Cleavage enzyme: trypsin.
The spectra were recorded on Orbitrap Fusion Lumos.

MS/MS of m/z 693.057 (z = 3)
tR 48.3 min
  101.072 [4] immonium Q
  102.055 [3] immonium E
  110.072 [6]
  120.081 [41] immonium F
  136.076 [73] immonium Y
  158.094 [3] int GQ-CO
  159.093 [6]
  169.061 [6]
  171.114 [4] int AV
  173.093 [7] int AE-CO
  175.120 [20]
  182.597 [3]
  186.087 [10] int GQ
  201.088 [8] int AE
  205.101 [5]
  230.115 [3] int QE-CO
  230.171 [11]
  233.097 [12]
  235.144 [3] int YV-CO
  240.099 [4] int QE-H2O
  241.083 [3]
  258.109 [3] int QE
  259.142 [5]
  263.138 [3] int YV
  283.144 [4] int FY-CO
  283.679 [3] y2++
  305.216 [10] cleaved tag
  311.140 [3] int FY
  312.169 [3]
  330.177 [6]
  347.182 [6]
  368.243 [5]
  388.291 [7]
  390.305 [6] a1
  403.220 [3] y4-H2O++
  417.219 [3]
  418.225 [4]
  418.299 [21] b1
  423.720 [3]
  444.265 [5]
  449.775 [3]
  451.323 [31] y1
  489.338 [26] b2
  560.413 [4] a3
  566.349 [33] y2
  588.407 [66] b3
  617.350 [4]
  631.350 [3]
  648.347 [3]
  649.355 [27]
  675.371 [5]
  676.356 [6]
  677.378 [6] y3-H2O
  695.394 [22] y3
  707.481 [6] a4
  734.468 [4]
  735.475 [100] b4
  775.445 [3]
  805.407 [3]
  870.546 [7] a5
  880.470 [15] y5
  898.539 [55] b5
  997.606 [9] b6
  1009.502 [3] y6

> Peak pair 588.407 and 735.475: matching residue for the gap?
Gap of 147.068 observed, consistent with residue mass 147.068 for phenylalanine (F).

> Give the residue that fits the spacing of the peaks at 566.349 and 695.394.
Gap: 129.045 | Match: glutamate (E) | Residue mass: 129.043

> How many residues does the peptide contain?
Number of residues: 13.

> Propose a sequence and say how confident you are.
(tmtpro)-IAVFYVAEGQEDK(tmtpro)
Probability: 0.99

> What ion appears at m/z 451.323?
The peak at m/z 451.323 is the ion y1, which here means the last residue (K), charge 1+.

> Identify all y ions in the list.
y1, y2, y3, y5 and y6.

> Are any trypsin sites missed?
There are none.